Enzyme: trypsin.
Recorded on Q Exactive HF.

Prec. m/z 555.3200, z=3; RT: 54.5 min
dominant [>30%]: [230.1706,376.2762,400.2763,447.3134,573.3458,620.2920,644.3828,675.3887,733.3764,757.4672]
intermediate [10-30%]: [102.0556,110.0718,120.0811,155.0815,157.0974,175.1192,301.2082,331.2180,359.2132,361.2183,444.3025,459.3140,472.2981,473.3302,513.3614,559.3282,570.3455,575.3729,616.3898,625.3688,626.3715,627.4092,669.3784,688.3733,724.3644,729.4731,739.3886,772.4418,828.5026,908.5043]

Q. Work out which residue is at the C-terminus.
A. K = lysine.

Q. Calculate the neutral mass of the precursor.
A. The neutral mass is 1662.938 Da, from (m/z − 1.00728) × 3.

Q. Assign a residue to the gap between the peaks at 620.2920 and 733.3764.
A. A residue mass of 113.0841, that of leucine or isoleucine (L/I), matches the observed gap of 113.0844.

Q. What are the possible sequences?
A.
1. (+229.16)-M(+15.99)GADLLGSVQAK(+229.16) (99%)

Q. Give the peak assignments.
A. {"376.2762": "y1 +K(+229.16)", "447.3134": "y2 +A", "575.3729": "y3 +Q", "644.3828": "y11++", "620.2920": "b4", "733.3764": "b5 +L", "669.3784": "b5-CH4SO", "230.1706": "whole tag"}

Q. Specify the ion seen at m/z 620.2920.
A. mz=620.2920; ion=b4; description=the first 4 residues (MGAD), charge 1+

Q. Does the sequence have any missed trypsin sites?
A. Missed cleavages: none.